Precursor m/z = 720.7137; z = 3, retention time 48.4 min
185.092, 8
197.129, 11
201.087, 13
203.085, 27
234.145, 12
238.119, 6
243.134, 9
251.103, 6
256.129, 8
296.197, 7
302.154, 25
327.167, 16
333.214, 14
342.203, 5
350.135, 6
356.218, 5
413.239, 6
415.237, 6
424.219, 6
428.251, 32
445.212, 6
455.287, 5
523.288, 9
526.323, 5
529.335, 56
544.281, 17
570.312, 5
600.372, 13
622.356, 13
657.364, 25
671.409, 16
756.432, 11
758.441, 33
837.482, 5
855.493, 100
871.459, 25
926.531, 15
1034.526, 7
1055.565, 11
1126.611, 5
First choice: MAVIELVDYAEAPSAAPVVSK
Match confidence: very high
Mods: none
Elemental formula: C97H158N22O31S
Matched intensity: 94%
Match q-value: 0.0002
Taxon: Chlorobaculum tepidum
Residues the ladder does not order: M1-A2, P17-V18, S20-K21
Interpreted peaks: 234.145 [y2], 333.214 [y3], 529.335 [y5], 600.372 [y6], 671.409 [y7], 758.441 [y8], 855.493 [y9], 428.251 [y9++], 926.531 [y10], 1055.565 [y11], 1126.611 [y12], 203.085 [b2], 302.154 [b3], 415.237 [b4], 544.281 [b5], 657.364 [b6], 756.432 [b7], 871.459 [b8], 1034.526 [b9], 837.482 [y9-H2O], 185.092 [internal-PS], 197.129 [internal-PV], 201.087 [internal-AE], 238.119 [internal-APS-H2O], 243.134 [internal-IE], 256.129 [internal-APS], 296.197 [internal-PVV], 327.167 [internal-APSA], 342.203 [internal-VIE], 350.135 [internal-DYA], 356.218 [internal-IEL], 413.239 [internal-AVIE], 424.219 [internal-PSAAP], 455.287 [internal-VIEL], 523.288 [internal-PSAAPV]

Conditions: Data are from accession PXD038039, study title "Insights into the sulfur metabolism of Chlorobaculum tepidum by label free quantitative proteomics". Sample from Chlorobaculum tepidum TLS. Sample conditions: material: extracellular sulfur globules; time: 40 hours post incubation. The sample was digested using trypsin. Precursors were fragmented using HCD.